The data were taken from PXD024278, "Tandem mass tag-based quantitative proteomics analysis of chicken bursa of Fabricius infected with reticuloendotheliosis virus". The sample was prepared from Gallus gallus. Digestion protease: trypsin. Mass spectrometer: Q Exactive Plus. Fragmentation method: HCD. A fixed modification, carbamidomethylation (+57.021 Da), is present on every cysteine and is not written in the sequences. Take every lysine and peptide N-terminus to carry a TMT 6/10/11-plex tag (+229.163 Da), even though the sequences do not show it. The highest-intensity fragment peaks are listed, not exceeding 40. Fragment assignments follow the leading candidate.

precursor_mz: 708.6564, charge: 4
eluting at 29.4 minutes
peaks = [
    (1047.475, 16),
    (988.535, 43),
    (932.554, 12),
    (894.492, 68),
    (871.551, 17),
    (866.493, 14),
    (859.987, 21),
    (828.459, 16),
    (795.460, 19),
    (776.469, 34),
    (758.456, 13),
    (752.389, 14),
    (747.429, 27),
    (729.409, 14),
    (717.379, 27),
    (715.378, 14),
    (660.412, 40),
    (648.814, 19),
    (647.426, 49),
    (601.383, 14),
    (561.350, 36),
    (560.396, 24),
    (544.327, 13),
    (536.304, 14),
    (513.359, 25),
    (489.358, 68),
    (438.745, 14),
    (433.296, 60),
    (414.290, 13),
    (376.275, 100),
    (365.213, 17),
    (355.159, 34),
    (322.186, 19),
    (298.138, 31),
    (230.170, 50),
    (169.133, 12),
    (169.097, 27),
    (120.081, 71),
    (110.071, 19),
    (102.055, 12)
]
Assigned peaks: 376.275 [y1 +K]; 433.296 [y2 +G]; 561.350 [y3 +Q]; 660.412 [y4 +V]; 758.456 [b5]; 871.551 [b6 +L]; 795.460 [b13 2+]; 859.987 [b14 2+ +E]; 988.535 [b17 2+ +AAD]; 544.327 [y3-NH3]; 355.159 [int(AADP)]; 102.055 [Imm-E]; 110.071 [Imm-H]; 230.170 [tag ion]
Top hit: NITLSLVANPSHLEAADPVVQGK
Certainty: strong
Mods: only the fixed ones; Calculated monoisotopic mass: 2830.5958 Da; Explained intensity: 41%; Source protein: 2-oxoglutarate dehydrogenase complex component E1 (OGDH, A0A8V0Z707); Taxon: Gallus gallus; Measured neutral mass: 2830.596 Da; Order taken from the database: N1-S5, V7-L13, A15-D17, P18-V19